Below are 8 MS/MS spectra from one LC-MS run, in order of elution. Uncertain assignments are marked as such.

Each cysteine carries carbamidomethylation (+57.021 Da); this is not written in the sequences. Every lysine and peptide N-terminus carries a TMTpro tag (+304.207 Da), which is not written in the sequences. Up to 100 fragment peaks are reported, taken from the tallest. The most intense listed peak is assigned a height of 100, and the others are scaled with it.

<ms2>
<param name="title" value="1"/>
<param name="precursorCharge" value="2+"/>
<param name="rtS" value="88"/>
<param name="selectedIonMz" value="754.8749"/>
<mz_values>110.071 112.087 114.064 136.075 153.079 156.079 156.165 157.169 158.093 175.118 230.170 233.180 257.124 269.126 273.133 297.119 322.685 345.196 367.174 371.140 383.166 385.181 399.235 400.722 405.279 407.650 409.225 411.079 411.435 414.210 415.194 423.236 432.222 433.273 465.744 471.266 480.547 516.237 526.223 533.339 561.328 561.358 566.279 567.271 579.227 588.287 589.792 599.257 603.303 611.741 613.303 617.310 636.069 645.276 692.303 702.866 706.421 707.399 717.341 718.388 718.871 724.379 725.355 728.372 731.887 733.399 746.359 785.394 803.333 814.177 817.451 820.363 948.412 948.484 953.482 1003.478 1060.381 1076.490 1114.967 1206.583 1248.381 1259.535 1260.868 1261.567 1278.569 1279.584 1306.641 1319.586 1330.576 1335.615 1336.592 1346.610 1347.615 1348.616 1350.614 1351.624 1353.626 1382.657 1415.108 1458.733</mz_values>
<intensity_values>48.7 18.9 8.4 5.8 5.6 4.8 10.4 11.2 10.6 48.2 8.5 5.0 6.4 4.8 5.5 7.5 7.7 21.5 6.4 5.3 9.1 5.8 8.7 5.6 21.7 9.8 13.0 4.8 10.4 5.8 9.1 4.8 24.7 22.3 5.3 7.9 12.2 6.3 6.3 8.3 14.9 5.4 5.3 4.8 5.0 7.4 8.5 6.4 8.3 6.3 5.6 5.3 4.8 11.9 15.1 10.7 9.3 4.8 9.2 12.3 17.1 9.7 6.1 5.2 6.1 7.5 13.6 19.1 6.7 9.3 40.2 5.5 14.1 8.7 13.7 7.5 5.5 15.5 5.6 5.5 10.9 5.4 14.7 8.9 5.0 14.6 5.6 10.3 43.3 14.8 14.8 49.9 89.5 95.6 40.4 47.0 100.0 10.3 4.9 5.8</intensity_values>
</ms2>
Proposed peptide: QQQQMEQER
Match probability: 99%
Modifications: only the fixed ones
Source protein: Plectin (PLEC, Q15149)
Precursor neutral mass: 1507.735 Da
Residues the ladder does not order: Q7-E8
Annotated peaks: 112.09 is imm. R-NH3 | 158.09 is y1-NH3 | 175.12 is y1 | 405.28 is a1 | 414.21 is y3-H2O | 415.19 is y3-NH3 | 432.22 is y3 | 433.27 is b1 | 533.34 is a2 | 561.33 is b2 | 692.30 is y5 | 746.36 is parent-NH3²⁺ | 803.33 is y6-NH3 | 817.45 is b4 | 820.36 is y6 | 948.41 is y7 | 948.48 is b5 | 1076.49 is y8

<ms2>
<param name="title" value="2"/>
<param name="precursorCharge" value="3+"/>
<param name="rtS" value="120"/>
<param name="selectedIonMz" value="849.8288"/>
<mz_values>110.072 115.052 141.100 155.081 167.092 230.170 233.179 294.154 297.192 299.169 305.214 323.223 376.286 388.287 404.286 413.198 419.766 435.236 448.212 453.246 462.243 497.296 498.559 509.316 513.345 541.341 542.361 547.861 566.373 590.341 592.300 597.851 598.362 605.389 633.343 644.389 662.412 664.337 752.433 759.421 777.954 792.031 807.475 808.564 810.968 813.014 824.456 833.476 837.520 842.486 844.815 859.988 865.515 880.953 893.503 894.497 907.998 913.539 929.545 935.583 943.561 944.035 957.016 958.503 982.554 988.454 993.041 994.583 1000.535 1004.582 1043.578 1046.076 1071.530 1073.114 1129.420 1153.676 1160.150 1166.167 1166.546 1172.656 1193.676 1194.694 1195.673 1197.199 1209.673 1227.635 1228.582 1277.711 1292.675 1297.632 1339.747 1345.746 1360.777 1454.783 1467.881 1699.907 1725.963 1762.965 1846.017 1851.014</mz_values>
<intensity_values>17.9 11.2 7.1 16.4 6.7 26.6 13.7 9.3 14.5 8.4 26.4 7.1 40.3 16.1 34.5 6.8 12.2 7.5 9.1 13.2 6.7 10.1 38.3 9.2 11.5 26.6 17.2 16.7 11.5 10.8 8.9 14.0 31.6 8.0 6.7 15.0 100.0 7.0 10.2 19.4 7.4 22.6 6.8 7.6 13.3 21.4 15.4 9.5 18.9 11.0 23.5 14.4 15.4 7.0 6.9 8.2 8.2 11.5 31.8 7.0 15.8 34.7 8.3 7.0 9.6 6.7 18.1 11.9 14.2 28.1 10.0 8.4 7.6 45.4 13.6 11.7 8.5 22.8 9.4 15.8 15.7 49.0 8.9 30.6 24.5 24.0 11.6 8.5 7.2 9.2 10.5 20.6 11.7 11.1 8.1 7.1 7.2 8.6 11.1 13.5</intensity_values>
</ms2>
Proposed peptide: VHGPGIQSGTTNKPNK
Match probability: 99%
Modifications: only the fixed ones
Source protein: Filamin-A (FLNA, P21333)
Precursor neutral mass: 2546.465 Da
Residues the ladder does not order: P4-G5, G9-T11, P14-K16
Annotated peaks: 110.07 is imm. H | 299.17 is int GIQ | 305.21 is tag ion | 376.29 is a1 | 404.29 is b1 | 497.30 is b7²⁺ | 513.35 is a2 | 541.34 is b2 | 547.86 is y4²⁺ | 598.36 is b3 | 662.41 is y3 | 752.43 is b5 | 777.95 is y9²⁺ | 833.48 is y10-NH3²⁺ | 837.52 is a6 | 865.52 is b6 | 1339.75 is b11 | 1467.88 is y8

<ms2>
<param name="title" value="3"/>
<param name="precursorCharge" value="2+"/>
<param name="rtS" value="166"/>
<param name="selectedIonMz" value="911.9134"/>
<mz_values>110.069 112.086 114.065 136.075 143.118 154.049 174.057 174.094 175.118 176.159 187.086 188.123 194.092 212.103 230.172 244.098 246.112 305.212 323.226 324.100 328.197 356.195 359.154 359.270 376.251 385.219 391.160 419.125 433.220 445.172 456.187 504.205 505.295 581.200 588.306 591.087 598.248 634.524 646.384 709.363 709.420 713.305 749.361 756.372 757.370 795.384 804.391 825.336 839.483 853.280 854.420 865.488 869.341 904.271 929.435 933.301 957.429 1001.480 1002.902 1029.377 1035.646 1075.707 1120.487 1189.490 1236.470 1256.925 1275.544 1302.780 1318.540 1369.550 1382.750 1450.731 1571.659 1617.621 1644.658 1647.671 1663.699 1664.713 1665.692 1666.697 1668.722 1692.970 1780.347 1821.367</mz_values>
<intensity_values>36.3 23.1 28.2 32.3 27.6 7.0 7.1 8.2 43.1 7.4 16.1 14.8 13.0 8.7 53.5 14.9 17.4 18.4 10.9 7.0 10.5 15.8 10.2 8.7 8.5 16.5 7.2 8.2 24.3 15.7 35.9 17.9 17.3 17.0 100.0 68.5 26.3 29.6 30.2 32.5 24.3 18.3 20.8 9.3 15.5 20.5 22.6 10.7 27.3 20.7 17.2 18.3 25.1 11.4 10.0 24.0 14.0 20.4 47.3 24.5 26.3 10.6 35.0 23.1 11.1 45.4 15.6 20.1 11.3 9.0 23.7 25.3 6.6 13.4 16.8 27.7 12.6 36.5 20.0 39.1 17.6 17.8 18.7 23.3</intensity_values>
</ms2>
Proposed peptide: AEECYYDENVAR
Match probability: 99%
Modifications: only the fixed ones
Source protein: Laminin subunit alpha-2 (LAMA2, P24043)
Precursor neutral mass: 1821.812 Da
Residues the ladder does not order: C4-Y5, E8-A11
Annotated peaks: 112.09 is imm. R-NH3 | 136.08 is imm. Y | 175.12 is y1 | 305.21 is tag ion | 328.20 is y3-NH3 | 376.25 is b1 | 505.30 is b2 | 588.31 is y5 | 929.44 is a5 | 957.43 is b5 | 1120.49 is b6 | 1189.49 is y9 | 1318.54 is y10

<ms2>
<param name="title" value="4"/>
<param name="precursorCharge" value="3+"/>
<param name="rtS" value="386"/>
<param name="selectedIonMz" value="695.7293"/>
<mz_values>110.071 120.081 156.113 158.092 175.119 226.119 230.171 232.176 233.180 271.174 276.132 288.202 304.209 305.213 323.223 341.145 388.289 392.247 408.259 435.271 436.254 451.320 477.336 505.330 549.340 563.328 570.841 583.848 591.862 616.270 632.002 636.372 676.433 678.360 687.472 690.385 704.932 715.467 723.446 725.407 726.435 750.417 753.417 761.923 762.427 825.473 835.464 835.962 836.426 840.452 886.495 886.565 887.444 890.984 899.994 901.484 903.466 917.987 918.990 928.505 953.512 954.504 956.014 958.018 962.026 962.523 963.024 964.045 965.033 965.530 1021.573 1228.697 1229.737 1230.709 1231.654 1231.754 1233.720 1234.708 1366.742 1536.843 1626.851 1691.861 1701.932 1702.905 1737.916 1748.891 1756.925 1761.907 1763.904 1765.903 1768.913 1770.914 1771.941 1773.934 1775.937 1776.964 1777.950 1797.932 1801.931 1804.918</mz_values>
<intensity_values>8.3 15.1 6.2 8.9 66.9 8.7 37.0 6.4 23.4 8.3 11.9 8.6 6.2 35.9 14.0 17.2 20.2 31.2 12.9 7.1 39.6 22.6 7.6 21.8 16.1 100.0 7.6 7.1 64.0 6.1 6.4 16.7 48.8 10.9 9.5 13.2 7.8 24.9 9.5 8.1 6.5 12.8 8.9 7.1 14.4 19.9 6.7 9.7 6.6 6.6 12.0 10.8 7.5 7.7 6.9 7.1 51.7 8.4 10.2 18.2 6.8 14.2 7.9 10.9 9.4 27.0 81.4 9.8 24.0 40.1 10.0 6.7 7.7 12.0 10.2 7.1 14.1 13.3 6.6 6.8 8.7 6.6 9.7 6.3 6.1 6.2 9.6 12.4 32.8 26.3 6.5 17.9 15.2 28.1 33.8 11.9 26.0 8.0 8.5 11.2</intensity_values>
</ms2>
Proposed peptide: MLSNKPQDFQIR
Match probability: 99%
Modifications: only the fixed ones
Source protein: Myoferlin (MYOF, Q9NZM1)
Precursor neutral mass: 2084.166 Da
Residues the ladder does not order: P6-Q7
Annotated peaks: 120.08 is imm. F | 158.09 is y1-NH3 | 175.12 is y1 | 271.17 is y2-NH3 | 288.20 is y2 | 305.21 is tag ion | 341.15 is int PQD | 408.26 is a1 | 436.25 is b1 | 549.34 is b2 | 563.33 is y4 | 591.86 is b5²⁺ | 616.27 is int PQDFQ | 636.37 is b3 | 678.36 is y5 | 725.41 is y9²⁺ | 750.42 is b4 | 753.42 is b8-NH3²⁺ | 761.92 is b8²⁺ | 825.47 is y11²⁺ | 835.46 is b9²⁺ | 835.96 is b9²⁺ M+1 | 890.98 is b10-NH3²⁺ | 903.47 is y7 | 1536.84 is y10

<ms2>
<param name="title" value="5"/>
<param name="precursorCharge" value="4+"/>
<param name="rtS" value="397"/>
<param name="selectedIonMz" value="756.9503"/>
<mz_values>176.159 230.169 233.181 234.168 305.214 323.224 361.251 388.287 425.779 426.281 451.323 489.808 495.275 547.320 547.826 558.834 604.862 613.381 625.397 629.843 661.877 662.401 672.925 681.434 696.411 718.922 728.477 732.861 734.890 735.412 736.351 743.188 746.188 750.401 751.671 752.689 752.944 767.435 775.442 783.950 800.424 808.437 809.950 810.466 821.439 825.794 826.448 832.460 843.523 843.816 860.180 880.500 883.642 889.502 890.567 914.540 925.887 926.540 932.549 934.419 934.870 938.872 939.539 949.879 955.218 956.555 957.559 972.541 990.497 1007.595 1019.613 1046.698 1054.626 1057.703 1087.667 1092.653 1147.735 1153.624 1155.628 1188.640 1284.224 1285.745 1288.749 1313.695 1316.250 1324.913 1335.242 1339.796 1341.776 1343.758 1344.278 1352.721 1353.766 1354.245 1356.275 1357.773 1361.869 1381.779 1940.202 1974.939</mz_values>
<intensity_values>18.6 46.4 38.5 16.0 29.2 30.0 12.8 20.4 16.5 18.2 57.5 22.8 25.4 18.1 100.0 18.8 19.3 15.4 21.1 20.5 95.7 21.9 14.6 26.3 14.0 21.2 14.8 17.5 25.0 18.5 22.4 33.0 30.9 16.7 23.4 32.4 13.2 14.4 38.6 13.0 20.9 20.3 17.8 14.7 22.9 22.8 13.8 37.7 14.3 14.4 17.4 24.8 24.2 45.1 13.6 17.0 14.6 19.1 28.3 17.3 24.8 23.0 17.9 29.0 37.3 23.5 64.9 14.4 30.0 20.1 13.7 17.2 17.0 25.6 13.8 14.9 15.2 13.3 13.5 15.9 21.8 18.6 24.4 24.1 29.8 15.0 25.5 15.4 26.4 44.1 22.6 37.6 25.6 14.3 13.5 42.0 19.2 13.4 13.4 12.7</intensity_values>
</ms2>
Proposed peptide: NKQDLDINNITTYKK
Match probability: 99%
Modifications: only the fixed ones
Source protein: Calbindin (CALB1, P05937)
Precursor neutral mass: 3023.772 Da
Residues the ladder does not order: N1-K2, Q3-D4, L5-D6, I7-N8, I10-T11, Y13-K14
Annotated peaks: 305.21 is tag ion | 426.28 is b2²⁺ | 451.32 is y1 | 547.83 is b4²⁺ | 661.88 is b6²⁺ | 672.93 is y6-NH3²⁺ | 681.43 is y6²⁺ | 752.69 is parent-NH3⁴⁺ | 752.94 is parent-NH3⁴⁺ M+1 | 775.44 is b8²⁺ | 832.46 is b9²⁺ | 843.52 is y9-NH3²⁺ | 880.50 is b10-NH3²⁺ | 939.54 is b11²⁺ | 957.56 is y11-NH3²⁺ | 1046.70 is y3 | 1147.74 is y4 | 1361.87 is y6

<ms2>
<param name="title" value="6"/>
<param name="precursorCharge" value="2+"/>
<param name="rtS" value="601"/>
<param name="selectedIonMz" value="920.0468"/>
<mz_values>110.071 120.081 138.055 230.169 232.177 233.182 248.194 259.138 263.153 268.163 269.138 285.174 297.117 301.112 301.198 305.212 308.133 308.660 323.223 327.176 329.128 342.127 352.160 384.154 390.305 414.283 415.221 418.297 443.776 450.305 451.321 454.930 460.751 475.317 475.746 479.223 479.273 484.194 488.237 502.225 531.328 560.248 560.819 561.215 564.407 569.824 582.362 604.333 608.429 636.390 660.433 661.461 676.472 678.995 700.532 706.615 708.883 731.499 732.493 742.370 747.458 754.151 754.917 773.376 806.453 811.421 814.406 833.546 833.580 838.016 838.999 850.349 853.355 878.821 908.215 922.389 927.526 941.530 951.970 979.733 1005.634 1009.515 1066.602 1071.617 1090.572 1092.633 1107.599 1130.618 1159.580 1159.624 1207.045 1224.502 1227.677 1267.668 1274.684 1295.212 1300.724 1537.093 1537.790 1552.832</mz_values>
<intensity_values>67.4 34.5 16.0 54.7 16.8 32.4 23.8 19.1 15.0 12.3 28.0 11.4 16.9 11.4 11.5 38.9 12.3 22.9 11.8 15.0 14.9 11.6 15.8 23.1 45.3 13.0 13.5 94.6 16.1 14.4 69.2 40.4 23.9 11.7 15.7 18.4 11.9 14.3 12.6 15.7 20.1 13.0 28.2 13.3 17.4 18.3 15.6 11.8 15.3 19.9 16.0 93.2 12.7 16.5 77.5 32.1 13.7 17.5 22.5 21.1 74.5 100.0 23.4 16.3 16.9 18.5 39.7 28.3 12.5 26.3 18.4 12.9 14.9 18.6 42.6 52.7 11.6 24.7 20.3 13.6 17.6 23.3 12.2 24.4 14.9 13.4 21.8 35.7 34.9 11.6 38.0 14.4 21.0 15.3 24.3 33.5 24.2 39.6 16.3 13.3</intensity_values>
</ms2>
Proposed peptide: ISEIQMTAPLK
Match probability: 99%
Modifications: only the fixed ones
Source protein: Dystonin (DST, Q03001)
Precursor neutral mass: 1838.079 Da
Residues the ladder does not order: S2-I4, Q5-M6
Annotated peaks: 305.21 is tag ion | 390.31 is a1 | 418.30 is b1 | 451.32 is y1 | 564.41 is y2 | 661.46 is y3 | 732.49 is y4 | 747.46 is b4 | 833.55 is y5 | 1090.57 is b7-NH3 | 1092.63 is y7 | 1107.60 is b7

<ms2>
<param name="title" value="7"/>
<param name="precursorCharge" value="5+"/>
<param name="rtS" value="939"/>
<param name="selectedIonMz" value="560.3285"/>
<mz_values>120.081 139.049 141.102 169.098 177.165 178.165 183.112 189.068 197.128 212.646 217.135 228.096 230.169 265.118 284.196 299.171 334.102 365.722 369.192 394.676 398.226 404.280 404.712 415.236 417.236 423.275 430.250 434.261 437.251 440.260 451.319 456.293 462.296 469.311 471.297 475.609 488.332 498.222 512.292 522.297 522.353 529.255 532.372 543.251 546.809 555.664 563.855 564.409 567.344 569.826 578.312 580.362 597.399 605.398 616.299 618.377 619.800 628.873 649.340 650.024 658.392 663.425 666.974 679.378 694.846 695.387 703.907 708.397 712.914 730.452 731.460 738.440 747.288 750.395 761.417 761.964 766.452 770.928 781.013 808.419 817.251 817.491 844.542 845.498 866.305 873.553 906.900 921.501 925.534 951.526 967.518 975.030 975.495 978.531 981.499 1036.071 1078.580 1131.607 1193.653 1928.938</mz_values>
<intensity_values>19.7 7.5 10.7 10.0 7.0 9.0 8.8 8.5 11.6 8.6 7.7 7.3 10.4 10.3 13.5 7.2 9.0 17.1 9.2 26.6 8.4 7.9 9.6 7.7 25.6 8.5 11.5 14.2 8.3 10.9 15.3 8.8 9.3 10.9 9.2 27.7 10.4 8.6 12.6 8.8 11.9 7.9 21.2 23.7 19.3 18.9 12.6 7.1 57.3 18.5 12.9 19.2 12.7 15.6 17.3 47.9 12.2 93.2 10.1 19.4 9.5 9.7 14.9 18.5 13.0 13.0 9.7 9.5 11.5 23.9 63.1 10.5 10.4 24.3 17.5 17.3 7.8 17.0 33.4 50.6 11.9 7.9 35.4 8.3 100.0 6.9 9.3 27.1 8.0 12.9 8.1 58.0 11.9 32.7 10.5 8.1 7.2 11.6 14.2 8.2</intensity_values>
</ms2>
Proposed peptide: ELAILLGMLDPAEKDEK
Match probability: 99%
Modifications: only the fixed ones
Source protein: Peroxiredoxin-6 (PRDX6, P30041)
Precursor neutral mass: 2796.606 Da
Residues the ladder does not order: L2-A3, L6-D10, P11-A12, E13-K14
Annotated peaks: 284.20 is int LLG | 415.24 is int LLGM | 434.26 is b1 | 451.32 is y1 | 475.61 is y7³⁺ | 580.36 is y2 | 618.38 is b3 | 628.87 is y5²⁺ | 695.39 is y3 | 703.91 is y7-H2O²⁺ | 712.91 is y7²⁺ | 731.46 is b4 | 761.42 is y8-H2O²⁺ | 844.54 is b5

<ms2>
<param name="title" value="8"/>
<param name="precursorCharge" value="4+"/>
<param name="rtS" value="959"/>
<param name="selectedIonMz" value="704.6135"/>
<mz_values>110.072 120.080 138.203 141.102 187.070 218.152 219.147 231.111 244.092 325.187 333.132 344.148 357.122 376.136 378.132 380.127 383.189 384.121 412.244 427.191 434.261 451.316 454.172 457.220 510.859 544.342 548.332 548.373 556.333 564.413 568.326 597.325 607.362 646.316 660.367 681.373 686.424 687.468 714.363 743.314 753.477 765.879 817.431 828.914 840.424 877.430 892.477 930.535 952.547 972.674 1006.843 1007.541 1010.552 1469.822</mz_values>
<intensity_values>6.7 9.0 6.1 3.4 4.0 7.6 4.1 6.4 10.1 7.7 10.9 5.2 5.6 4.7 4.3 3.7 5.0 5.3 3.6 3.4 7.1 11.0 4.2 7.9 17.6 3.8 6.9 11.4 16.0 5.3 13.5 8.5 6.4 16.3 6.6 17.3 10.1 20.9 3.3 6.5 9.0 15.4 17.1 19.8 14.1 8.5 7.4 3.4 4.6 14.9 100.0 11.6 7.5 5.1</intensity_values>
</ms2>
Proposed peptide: EYIIEGFENMPAAFMGM[+15.9949]LK
Match probability: 40%
Other contenders: EYIIEGFENMPAAFM[+15.9949]GMLK (confidence 40%); EYIIEGFENM[+15.9949]PAAFMGMLK (confidence 5%)
Same sequence; the site is what is uncertain.
Source protein: Prostaglandin reductase 1 (PTGR1, Q14914)
Precursor neutral mass: 2814.425 Da
Annotated peaks (best match): 120.08 is imm. F | 434.26 is b1 | 451.32 is y1 | 564.41 is y2 | 597.33 is b2 | 765.88 is y11²⁺ | 952.55 is b5

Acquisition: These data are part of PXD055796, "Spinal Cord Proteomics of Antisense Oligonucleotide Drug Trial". Origin (species): Homo sapiens. Sample conditions: run type: fraction series; material: spinal cord tissue; extract: high-pH reversed-phase peptide fraction; fraction: 23. Proteins were cut into peptides with trypsin. Instrument: Orbitrap Astral (fragmentation by HCD).